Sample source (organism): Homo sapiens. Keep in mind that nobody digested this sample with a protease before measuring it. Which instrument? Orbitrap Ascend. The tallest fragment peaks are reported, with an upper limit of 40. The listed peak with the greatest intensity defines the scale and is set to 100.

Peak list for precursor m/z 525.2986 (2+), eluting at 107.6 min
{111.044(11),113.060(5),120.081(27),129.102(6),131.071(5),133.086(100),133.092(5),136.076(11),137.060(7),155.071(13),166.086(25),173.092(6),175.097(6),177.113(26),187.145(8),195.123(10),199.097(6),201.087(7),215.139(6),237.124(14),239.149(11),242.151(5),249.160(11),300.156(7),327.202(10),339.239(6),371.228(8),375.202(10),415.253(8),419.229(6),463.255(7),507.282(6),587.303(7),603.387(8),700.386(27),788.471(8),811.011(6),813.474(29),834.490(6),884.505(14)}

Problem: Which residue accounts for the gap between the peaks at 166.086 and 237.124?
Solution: The gap comes to 71.038. The residue that fits is alanine (A), residue mass 71.037.

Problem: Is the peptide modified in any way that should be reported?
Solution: None.

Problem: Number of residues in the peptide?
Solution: 9 residues in total.

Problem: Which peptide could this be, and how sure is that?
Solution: KETIDLLAF - 0.99

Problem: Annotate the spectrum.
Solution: 120.08 -> imm. F, 166.09 -> y1, 237.12 -> y2, 587.30 -> b5, 700.39 -> b6, 813.47 -> b7, 884.51 -> b8

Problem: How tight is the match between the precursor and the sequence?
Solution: The computed m/z is 525.2975; the error is therefore +2.1 ppm.

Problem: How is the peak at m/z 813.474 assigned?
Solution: The m/z 813.474 peak is b7, meaning the first 7 residues (KETIDLL), charge 1+.